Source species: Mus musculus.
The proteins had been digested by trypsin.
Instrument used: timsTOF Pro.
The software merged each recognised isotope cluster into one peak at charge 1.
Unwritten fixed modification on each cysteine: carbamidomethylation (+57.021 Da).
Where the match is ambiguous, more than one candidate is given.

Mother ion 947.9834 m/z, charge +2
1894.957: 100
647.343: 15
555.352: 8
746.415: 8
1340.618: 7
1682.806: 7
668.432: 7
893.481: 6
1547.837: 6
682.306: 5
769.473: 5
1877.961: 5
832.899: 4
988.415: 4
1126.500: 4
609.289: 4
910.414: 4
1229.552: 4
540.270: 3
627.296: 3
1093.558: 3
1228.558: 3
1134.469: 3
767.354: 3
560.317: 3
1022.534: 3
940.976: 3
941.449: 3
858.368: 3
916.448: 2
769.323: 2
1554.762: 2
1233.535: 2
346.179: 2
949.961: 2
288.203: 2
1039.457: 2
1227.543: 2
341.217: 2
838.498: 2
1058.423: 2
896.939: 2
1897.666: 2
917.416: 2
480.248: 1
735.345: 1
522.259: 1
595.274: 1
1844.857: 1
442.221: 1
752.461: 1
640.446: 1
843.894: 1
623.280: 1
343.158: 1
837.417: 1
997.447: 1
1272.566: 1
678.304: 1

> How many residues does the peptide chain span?
A total of 16 residues.

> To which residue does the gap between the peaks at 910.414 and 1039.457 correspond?
Delta = 129.043; match: glutamate (E) (residue mass 129.043).

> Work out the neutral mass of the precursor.
Mass (neutral) 1893.952 Da, computed as (m/z − 1.00728) × 2.

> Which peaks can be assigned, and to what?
[(341.217, "b3"), (480.248, "y4"), (555.352, "b4"), (595.274, "y5"), (668.432, "b5"), (682.306, "y6"), (752.461, "b6-NH3"), (769.473, "b6"), (832.899, "y14-H2O^2+"), (838.498, "b7-H2O"), (910.414, "y8"), (1039.457, "y9"), (1126.500, "y10"), (1227.543, "y11"), (1340.618, "y12"), (1554.762, "y13"), (1682.806, "y14"), (1894.957, "precursor")]

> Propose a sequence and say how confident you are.
VLQK[hydroxyisobutyryl]LTSEDLSDDAFK
Est. probability: 0.90

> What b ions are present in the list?
b3, b4, b5 and b6.

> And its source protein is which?
Dimethylglycine dehydrogenase, mitochondrial (Dmgdh, Q9DBT9), residues 633 to 648.